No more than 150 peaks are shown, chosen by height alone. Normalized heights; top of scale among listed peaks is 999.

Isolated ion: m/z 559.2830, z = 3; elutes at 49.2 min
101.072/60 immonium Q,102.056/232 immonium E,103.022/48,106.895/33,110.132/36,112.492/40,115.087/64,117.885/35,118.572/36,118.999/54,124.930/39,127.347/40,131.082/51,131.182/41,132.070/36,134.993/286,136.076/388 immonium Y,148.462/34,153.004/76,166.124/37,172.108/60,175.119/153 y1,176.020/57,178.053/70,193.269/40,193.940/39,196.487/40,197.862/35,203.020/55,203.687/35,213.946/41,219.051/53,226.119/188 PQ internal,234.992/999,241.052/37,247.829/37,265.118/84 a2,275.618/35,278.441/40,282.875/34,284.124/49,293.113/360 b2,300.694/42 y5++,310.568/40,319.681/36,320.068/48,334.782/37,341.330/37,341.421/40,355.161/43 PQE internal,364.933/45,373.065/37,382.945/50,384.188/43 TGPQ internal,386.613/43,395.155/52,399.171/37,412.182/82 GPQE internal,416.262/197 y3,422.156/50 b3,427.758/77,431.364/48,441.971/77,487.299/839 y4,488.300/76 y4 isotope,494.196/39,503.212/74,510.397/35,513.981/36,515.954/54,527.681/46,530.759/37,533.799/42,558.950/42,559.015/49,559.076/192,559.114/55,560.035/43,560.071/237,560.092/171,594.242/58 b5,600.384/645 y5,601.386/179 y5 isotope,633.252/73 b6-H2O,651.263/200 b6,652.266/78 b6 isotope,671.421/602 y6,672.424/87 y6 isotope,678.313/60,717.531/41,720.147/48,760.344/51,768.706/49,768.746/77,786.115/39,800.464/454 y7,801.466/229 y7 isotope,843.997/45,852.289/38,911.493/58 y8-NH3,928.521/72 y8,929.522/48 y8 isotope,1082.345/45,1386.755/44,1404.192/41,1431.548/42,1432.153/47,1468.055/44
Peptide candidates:
  YEEATGPQEALAQLR, 99%
Chemical formula: C72H114N20O26
Calculated monoisotopic mass: 1674.8213 Da
Error: +3.5 ppm
Intensity explained: 51%
Cleavages seen: 11 of 14
Protein match: Myeloid zinc finger 1 (MZF1, P28698)
Organism: Homo sapiens
Observed mass: 1674.827 Da
Order taken from the database: Y1-E2, A4-T5, Q13-L14

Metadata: This one is from Homo sapiens. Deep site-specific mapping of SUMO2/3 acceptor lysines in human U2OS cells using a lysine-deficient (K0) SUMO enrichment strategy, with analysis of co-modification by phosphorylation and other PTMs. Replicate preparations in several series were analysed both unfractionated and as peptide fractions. Conditions of this sample: strain: U2OS; material: cells; method: Q Exactive HF; fraction: F2. Proteins were cut into peptides with trypsin. Peptide fragmentation: HCD.